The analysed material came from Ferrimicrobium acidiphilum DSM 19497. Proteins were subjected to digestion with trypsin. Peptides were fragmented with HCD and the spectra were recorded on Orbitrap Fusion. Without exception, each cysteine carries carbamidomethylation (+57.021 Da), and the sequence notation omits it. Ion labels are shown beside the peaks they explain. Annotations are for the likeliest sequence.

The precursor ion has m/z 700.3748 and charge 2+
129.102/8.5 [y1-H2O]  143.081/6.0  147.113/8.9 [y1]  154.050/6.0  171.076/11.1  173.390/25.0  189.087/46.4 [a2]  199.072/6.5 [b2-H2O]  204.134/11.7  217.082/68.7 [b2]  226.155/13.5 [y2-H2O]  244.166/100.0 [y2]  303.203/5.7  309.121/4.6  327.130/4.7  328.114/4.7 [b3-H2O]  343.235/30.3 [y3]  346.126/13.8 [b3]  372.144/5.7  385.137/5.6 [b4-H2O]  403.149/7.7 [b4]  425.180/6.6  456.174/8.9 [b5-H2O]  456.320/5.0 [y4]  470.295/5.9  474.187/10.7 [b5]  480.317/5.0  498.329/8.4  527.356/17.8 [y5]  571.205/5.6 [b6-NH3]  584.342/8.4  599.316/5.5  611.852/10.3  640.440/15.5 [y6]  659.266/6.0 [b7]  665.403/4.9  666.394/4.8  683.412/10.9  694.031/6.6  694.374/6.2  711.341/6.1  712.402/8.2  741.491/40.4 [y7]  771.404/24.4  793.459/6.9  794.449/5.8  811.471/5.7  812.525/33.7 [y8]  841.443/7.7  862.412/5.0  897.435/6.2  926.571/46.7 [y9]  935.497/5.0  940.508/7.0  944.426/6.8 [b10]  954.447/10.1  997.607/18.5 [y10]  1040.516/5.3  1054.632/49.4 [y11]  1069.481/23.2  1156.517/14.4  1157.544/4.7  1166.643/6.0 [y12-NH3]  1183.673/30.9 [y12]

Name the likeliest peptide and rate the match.
SEEGANATLALVPK
Match confidence: 99%

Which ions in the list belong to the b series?
b2, b3, b4, b5, b7 and b10.

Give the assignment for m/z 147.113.
m/z 147.113 is assigned as y1, that is, the last residue (K), charge 1+.

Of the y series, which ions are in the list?
y1, y2, y3, y4, y5, y6, y7, y8, y9, y10, y11 and y12.

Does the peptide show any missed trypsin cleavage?
None.